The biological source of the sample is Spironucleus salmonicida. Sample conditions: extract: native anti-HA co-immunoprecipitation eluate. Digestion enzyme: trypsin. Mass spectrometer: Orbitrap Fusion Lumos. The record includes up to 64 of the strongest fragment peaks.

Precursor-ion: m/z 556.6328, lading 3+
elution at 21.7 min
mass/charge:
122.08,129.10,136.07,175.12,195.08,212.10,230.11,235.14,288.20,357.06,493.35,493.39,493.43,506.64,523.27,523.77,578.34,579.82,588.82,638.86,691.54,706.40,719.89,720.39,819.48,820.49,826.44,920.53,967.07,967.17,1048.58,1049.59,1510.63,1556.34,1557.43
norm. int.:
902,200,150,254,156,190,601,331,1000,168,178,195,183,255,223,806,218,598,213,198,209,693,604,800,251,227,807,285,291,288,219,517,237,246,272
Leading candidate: TQYVQQTIQFQKR
Chance of being right: 0.99
Competing matches: none
Precursor error: -1.5 ppm
Protein's organism: Spironucleus salmonicida
Neutral mass: 1666.877 Da
Ion assignments:
175.12,y1
578.34,y4
706.40,y5
819.48,y6
920.53,y7
1048.58,y8
588.82,y9²⁺
719.89,y11²⁺
230.11,b2
579.82,y9-H2O²⁺
212.10,b2-H2O
136.07,imm. Y
720.39,y11²⁺ iso1